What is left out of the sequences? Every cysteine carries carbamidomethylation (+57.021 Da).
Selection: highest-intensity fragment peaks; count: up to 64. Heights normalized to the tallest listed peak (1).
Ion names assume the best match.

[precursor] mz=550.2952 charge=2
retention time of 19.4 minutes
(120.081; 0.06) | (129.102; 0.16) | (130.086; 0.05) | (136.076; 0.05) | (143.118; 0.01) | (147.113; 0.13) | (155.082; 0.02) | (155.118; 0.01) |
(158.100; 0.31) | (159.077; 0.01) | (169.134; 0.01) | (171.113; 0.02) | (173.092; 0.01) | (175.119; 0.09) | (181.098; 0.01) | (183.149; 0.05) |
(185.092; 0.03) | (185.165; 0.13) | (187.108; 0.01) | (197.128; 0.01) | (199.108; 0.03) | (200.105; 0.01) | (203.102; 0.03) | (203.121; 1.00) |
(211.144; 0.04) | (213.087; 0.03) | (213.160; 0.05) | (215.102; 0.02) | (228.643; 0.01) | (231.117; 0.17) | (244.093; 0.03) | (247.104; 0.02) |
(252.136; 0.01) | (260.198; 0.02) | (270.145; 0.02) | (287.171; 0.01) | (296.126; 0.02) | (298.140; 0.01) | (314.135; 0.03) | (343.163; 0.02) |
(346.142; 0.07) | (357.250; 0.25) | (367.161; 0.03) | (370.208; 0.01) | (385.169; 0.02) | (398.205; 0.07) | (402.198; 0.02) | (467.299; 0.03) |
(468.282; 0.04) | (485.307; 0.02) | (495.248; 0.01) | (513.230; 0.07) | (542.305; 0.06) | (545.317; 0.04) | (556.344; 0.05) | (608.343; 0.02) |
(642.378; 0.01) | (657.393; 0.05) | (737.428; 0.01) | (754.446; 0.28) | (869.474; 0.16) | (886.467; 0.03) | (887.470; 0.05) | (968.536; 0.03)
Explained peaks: 129.102 is y1-H2O; 130.086 is y1-NH3; 147.113 is y1; 155.082 is int(TA-H2O); 171.113 is int(PT-CO); 173.092 is int(TA); 181.098 is int(PT-H2O); 183.149 is int(PI-CO); 185.092 is int(DP-CO); 187.108 is int(VD-CO); 199.108 is int(PT); 200.105 is int(AQ); 203.121 is a2; 211.144 is int(PI); 213.087 is int(DP); 215.102 is int(VD); 231.117 is b2; 252.136 is int(PTA-H2O); 260.198 is y2; 270.145 is int(PTA); 296.126 is int(DPT-H2O); 314.135 is int(DPT); 346.142 is b3; 357.250 is y3; 385.169 is int(DPTA); 398.205 is int(PTAQ); 467.299 is y4-H2O; 468.282 is y4-NH3; 485.307 is y4; 556.344 is y5; 608.343 is int(PTAQPI); 657.393 is y6; 737.428 is y7-NH3; 754.446 is y7; 869.474 is y8; 968.536 is y9
Candidates: {"MVDPTAQPIK": "confident, 99%"}
Theoretical neutral mass: 1098.5743 Da; Error: +1.4 ppm; Cleavages seen: 9 of 9; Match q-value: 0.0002; Observed mass: 1098.576 Da; Residues the ladder does not order: none

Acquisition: Proteolysis was carried out with trypsin. Data were collected with HCD fragmentation on Q Exactive HF.